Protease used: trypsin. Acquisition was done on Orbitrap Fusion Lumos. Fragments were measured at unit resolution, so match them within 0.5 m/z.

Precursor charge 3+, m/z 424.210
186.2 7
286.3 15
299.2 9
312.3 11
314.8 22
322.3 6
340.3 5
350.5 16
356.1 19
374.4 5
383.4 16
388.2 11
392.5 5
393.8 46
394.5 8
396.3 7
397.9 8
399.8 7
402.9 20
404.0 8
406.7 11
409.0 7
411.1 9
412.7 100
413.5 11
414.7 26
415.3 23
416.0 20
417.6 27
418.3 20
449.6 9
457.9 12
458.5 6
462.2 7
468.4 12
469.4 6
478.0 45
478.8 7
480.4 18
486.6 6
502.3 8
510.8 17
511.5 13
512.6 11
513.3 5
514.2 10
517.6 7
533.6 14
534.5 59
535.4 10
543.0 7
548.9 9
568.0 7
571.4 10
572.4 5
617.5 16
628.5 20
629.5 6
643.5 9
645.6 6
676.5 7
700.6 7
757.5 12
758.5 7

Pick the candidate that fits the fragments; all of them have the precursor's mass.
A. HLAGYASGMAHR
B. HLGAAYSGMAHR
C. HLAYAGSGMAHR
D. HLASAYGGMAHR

Answer: D
b and y ions with a match: 12 for A, 12 for B, 13 for C and 17 for D.

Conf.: confident, 99%
Fragment matches: 286.3 -> y5++ | 312.3 -> y2 | 314.8 -> y6++ | 383.4 -> y3 | 396.3 -> y7++ | 480.4 -> b5 or b10++ | 510.8 -> y10++ | 548.9 -> b11++ | 571.4 -> y5 | 628.5 -> y6 | 629.5 -> y6 13C | 643.5 -> b6 | 700.6 -> b7 | 757.5 -> b8 | 758.5 -> b8 13C